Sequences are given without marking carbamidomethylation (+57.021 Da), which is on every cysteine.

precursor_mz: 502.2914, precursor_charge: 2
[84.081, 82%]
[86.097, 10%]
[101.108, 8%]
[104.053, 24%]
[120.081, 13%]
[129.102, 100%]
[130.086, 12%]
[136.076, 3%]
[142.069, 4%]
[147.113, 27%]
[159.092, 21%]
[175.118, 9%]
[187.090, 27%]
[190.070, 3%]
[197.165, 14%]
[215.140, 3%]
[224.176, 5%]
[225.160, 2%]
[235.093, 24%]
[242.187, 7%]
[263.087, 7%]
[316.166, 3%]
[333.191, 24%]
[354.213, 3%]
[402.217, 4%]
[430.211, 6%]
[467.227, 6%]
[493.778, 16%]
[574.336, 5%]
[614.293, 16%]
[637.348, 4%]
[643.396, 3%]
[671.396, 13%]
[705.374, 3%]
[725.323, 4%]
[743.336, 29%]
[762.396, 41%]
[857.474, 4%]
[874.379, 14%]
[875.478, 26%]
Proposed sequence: KLGMAGLWK, confident
Formula: C47H78N12O10S
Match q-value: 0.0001
Observed mass: 1002.568 Da
Order not shown by the fragments: A5-L7
Matched peaks:
| m/z | ion |
|---|---|
| 147.113 | y1 |
| 333.191 | y2 |
| 574.336 | y5 |
| 705.374 | y6 |
| 762.396 | y7 |
| 875.478 | y8 |
| 242.187 | b2 |
| 671.396 | b7 |
| 857.474 | b8 |
| 129.102 | y1-H2O |
| 130.086 | y1-NH3 |
| 316.166 | y2-NH3 |
| 224.176 | b2-H2O |
| 225.160 | b2-NH3 |
| 101.108 | a1 |
| 643.396 | a7 |
| 493.778 | p-NH3++ |
| 84.081 | immonium K-NH3 |
| 86.097 | immonium L/I |
| 104.053 | immonium M |
| 159.092 | immonium W |
Probably mixed in: MMEFYER/2 at m/z 503.21, with y1 175.118, b2 263.087, y3 467.227, y4 614.293, y5 743.336, y6 874.379

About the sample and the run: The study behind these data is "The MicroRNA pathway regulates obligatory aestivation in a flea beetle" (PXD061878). The sample was sourced from Psylliodes chrysocephalus. Sample conditions: material: whole body, adult females (pool of 4). Protease used: trypsin. MS/MS on Q Exactive, fragmentation by HCD.